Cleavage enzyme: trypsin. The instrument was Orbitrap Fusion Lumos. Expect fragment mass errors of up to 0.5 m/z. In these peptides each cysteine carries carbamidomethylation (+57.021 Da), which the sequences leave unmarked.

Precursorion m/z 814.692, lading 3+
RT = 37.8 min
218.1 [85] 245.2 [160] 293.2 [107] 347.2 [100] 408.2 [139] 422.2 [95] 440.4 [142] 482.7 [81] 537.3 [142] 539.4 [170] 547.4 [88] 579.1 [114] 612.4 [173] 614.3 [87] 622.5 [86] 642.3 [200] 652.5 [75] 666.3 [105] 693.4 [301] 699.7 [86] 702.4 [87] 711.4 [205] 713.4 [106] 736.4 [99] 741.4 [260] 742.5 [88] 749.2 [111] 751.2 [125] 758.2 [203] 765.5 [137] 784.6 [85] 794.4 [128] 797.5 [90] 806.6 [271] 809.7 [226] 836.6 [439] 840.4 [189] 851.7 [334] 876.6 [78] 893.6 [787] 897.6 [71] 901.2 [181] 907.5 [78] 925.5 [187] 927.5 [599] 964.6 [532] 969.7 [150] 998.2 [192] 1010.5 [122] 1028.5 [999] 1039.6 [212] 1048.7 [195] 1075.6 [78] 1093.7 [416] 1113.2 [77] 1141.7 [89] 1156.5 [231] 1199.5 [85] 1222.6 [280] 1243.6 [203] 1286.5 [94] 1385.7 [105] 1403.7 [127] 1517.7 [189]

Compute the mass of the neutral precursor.
In daltons, 2441.054, from (m/z − 1.00728) × 3.

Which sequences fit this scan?
1. CGETGHVAINCSKTSEVNCYR	99%

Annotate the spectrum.
612.4 y4, 711.4 y5, 840.4 y6, 927.5 y7, 1028.5 y8, 1156.5 y9, 579.1 y9++, 1243.6 y10, 622.5 y10++, 1403.7 y11, 1517.7 y12, 851.7 y14++, 901.2 y15++, 969.7 y16++, 998.2 y17++, 1048.7 y18++, 1113.2 y19++, 1141.7 y20++, 218.1 b2, 347.2 b3, 642.3 b6, 741.4 b7, 925.5 b9, 1039.6 b10, 1199.5 b11, 1286.5 b12, 1010.5 y8-H2O, 1385.7 y11-H2O, 794.4 b8-H2O, 614.3 a6, 897.6 a9, 693.4 y5-H2O or y11-H2O++, 702.4 y11++ or b19+++, 742.5 b7 M+1